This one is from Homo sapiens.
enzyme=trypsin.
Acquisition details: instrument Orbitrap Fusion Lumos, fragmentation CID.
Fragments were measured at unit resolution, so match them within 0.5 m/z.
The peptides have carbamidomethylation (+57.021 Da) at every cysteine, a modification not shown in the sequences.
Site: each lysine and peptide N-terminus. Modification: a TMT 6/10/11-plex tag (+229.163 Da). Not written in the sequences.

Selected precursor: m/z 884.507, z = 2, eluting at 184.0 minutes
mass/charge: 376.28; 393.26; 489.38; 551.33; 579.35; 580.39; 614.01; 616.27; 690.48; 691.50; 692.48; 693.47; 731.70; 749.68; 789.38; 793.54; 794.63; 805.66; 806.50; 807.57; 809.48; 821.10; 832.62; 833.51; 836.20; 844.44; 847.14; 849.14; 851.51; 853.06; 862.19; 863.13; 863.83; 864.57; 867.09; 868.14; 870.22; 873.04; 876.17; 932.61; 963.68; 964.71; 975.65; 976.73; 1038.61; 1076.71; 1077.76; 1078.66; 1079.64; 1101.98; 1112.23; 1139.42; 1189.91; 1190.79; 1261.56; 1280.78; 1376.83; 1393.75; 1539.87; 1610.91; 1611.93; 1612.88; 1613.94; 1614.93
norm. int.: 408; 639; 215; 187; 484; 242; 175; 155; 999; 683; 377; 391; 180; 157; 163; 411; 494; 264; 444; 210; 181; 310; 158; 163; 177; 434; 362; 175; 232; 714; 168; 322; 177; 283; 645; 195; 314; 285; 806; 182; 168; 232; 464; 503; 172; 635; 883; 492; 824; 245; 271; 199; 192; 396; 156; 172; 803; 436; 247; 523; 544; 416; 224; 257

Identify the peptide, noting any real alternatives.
{"YWITGLDSNLK": "99%"}

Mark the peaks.
376.28 y1 | 393.26 b1 | 489.38 y2 | 551.33 a2 | 579.35 b2 | 580.39 b2+i | 690.48 y4 | 793.54 b4 | 805.66 y5 | 963.68 b6 | 975.65 y7 | 1076.71 y8 | 1189.91 y9

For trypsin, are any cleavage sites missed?
No.

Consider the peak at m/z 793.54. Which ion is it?
At m/z 793.54 the ion is b4, which denotes the first 4 residues (YWIT), charge 1+.

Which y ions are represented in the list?
y1, y2, y4, y5, y7, y8 and y9.

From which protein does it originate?
MAX gene-associated protein (MGA, Q8IWI9), residues 110 to 120.